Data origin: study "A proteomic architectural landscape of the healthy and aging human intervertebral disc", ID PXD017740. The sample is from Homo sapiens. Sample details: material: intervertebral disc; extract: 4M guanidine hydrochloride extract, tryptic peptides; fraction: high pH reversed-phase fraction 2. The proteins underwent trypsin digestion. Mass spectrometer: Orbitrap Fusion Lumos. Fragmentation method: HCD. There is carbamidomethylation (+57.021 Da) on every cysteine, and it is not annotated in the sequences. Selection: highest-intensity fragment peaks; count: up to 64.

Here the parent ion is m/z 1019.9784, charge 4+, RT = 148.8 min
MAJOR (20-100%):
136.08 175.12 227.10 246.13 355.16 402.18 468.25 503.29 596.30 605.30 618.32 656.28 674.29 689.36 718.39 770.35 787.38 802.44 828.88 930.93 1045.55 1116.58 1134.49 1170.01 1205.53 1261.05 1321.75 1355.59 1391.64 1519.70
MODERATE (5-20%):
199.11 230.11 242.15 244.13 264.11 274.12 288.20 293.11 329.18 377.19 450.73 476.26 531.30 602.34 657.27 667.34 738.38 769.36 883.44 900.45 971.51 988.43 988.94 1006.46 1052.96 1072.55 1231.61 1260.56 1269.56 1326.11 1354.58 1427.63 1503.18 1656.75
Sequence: CLQNSAIIATPEQLQAAYEDGFHQCDAGWLADQTVR (99%)
PTMs: only the fixed ones; Formula: C175H266N50O59S2; Precursor mass error: +1.3 ppm; Intensity explained: 80%; From protein: Aggrecan core protein (ACAN, P16112); Location: 175-210; Observed mass: 4075.884 Da; Stretches of unproven order: C1-L2, N4-A6, I8-A9, P11-Q13, E19-D20, G21-F22, G28-W29, Q33-V35
Assigned peaks: 355.16 = internal PEQ, 503.29 = y4, 787.38 = b7, 1205.53 = y21 2+, 1116.58 = y10, 689.36 = y6, 1134.49 = y19 2+, 802.44 = y7, 1391.64 = y12, 1170.01 = y20 2+, 674.29 = b6, 246.13 = a2, 227.10 = internal PE, 770.35 = b7-NH3, 596.30 = internal PEQLQ, 175.12 = y1, 1261.05 = y22-NH3 2+, 1045.55 = y9, 136.08 = immonium Y, 828.88 = y14 2+, 930.93 = y16 2+, 468.25 = internal PEQL, 402.18 = b3, 1519.70 = y13, 618.32 = y5, 656.28 = b6-H2O, 1503.18 = y26 2+, 274.12 = b2, 199.11 = internal TP, 230.11 = internal QT, 667.34 = internal PEQLQA, 657.27 = b6-NH3, 1269.56 = y22 2+, 1231.61 = y11, 242.15 = internal LQ, 883.44 = b8-NH3, 1326.11 = y23 2+, 329.18 = internal QTV, 1052.96 = y18 2+, 1656.75 = y14, 1072.55 = b10, 769.36 = b7-H2O, 293.11 = internal YE, 971.51 = b9, 1260.56 = y22-H2O 2+